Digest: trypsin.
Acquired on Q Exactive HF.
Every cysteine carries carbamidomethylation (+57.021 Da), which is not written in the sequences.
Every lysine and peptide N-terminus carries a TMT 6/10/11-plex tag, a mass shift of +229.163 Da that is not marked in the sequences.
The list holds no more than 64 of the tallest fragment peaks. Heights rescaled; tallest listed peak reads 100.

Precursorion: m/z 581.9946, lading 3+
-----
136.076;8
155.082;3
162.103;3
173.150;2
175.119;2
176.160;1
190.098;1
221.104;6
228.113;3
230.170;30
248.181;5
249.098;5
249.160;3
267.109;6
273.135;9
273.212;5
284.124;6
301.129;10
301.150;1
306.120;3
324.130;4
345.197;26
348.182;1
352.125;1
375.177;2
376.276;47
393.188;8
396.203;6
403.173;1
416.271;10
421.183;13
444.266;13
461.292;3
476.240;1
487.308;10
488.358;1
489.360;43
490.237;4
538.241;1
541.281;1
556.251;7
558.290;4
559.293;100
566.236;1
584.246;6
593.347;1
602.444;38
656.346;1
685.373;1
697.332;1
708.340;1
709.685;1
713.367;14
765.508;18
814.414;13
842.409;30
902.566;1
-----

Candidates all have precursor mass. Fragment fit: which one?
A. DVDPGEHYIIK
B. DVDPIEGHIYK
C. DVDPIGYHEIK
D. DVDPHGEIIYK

Result: A, DVDPGEHYIIK.

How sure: confident
Ions assigned:
| m/z | ion |
|---|---|
| 136.08 | Imm-Y |
| 155.08 | int(PG) |
| 230.17 | intact tag |
| 249.10 | int(EH-H2O) |
| 267.11 | int(EH) |
| 273.14 | int(HY-CO) |
| 284.12 | int(PGE) |
| 301.13 | int(HY) |
| 306.12 | int(GEH-H2O) |
| 324.13 | int(GEH) |
| 345.20 | b1 |
| 376.28 | y1 |
| 416.27 | a2 |
| 421.18 | int(PGEH) |
| 444.27 | b2 |
| 489.36 | y2 |
| 490.24 | b7²⁺ |
| 541.28 | b3-H2O |
| 559.29 | b3 |
| 584.25 | int(PGEHY) |
| 593.35 | y8²⁺ |
| 602.44 | y3 |
| 656.35 | b4 |
| 685.37 | a5 |
| 697.33 | int(PGEHYI) |
| 713.37 | b5 |
| 765.51 | y4 |
| 814.41 | a6 |
| 842.41 | b6 |
| 902.57 | y5 |